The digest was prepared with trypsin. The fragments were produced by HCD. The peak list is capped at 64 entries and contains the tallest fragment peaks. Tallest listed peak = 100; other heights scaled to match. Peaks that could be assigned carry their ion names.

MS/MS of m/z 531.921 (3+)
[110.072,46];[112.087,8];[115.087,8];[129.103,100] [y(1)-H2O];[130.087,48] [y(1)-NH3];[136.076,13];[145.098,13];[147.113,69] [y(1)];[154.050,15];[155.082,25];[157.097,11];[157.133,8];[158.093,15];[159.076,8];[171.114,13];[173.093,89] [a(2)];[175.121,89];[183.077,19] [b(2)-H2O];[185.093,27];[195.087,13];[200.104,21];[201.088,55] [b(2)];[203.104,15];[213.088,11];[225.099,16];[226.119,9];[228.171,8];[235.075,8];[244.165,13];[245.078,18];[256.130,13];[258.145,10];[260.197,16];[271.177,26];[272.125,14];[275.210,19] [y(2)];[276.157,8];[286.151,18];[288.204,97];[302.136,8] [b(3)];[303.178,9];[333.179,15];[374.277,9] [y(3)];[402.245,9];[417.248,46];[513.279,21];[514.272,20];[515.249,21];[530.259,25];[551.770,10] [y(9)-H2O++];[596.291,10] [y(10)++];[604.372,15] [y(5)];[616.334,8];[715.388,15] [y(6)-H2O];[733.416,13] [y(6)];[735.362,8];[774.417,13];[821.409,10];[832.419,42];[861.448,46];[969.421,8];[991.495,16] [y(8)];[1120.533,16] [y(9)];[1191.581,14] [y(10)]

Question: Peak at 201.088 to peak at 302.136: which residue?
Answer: For a gap of 101.048, the match is threonine (T), with residue mass 101.048.

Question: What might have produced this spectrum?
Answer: AETTAEEEETEVKK
Chance of being right: 0.99

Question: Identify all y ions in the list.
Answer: y1, y2, y3, y5, y6, y8, y9 and y10.

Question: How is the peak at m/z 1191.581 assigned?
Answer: Peak at m/z 1191.581, assigned y(10): the last 10 residues (AEEEETEVKK), charge 1+.